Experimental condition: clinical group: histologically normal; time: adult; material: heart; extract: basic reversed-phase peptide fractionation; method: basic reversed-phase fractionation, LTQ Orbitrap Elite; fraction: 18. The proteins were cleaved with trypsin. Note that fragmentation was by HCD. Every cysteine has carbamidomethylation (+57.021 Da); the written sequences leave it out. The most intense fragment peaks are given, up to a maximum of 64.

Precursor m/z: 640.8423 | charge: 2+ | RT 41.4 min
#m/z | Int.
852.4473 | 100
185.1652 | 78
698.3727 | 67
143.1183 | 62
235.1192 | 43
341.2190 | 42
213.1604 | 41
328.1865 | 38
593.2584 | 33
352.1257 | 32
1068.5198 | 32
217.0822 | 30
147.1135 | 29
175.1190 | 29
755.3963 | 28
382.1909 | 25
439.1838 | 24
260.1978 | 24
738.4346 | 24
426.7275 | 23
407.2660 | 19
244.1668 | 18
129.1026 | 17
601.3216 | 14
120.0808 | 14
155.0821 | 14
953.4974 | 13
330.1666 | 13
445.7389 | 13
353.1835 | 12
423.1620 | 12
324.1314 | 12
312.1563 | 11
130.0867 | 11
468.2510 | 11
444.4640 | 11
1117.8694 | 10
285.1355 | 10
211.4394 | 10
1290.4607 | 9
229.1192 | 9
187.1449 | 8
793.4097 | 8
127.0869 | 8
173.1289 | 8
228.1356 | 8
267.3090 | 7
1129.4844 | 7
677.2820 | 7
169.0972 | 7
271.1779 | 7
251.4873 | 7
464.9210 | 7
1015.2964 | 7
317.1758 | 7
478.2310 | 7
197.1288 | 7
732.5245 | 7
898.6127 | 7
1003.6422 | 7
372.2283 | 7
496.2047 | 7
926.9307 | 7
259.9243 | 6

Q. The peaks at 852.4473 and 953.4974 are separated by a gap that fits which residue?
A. The gap equals 101.0501 and corresponds to threonine (T), which has a residue mass of 101.0477.

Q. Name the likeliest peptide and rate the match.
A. VLDTPGPPQ[Deamidated]DLK (99%)

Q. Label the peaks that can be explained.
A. {"852.45": "y8", "185.17": "a2", "698.37": "y6", "213.16": "b2", "328.19": "b3", "593.26": "internal PGPPQ[Deamidated]D", "1068.52": "y10", "217.08": "internal DT", "147.11": "y1", "755.40": "y7", "439.18": "internal PPQ[Deamidated]D", "260.20": "y2", "426.73": "y8(2+)", "129.10": "y1-H2O", "601.32": "y5", "155.08": "internal PG", "953.50": "y9", "330.17": "internal LDT", "353.18": "internal TPGP", "312.16": "internal LDT-H2O", "130.09": "y1-NH3", "468.25": "y9-H2O(2+)", "229.12": "internal LD", "127.09": "internal PG-CO", "478.23": "internal PGPPQ[Deamidated]"}

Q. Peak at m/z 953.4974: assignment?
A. You are looking at y9 at m/z 953.4974, which corresponds to the last 9 residues (TPGPPQDLK), charge 1+.

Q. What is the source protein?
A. Titin (TTN, Q8WZ42), residues 22875 to 22886.

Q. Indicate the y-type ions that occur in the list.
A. y1, y2, y5, y6, y7, y8, y9 and y10.